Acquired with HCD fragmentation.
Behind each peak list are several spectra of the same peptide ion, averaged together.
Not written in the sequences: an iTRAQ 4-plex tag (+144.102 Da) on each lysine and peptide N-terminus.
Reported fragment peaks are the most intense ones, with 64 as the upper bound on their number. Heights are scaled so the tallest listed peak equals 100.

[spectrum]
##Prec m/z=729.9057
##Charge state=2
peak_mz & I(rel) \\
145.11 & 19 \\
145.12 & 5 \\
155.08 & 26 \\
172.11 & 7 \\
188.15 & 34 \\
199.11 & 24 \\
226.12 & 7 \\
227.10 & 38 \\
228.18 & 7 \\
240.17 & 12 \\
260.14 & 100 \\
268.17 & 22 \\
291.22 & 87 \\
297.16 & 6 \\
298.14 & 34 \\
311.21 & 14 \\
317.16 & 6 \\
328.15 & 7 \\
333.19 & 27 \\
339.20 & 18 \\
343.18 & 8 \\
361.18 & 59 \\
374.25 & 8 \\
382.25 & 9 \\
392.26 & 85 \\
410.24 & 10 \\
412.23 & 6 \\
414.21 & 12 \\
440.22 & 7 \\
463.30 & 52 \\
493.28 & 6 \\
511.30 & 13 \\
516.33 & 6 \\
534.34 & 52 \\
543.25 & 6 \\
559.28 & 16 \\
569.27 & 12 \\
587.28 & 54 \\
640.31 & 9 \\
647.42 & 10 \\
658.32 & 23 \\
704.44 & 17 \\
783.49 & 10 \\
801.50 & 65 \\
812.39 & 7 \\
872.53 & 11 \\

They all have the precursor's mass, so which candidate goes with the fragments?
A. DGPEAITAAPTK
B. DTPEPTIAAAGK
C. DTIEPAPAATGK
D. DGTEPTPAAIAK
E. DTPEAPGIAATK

Candidate E, DTPEAPGIAATK. Matched b and y ion counts: 6 for A, 5 for B, 4 for C, 3 for D and 13 for E.

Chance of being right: 99%
Peaks accounted for: y1 +K 291.22 | y2 +T 392.26 | y3 +A 463.30 | y4 +A 534.34 | y5 +I 647.42 | y6 +G 704.44 | y7 +P 801.50 | y8 +A 872.53 | b1 +D 260.14 | b2 +T 361.18 | b4 +PE 587.28 | b5 +A 658.32 | b7 +PG 812.39 | y2-H2O 374.25 | y4-H2O 516.33 | y7-H2O 783.49 | b2-H2O 343.18 | b3-H2O 440.22 | b4-H2O 569.27 | b5-H2O 640.31 | a2 333.19 | a4 559.28 | internal PG 155.08 | internal TP 199.11 | internal APG 226.12 | internal PE 227.10 | internal PGI 268.17 | internal PEA 298.14 | internal TPE 328.15 | internal APGI 339.20 | internal PGIAA 410.24 | whole tag 145.11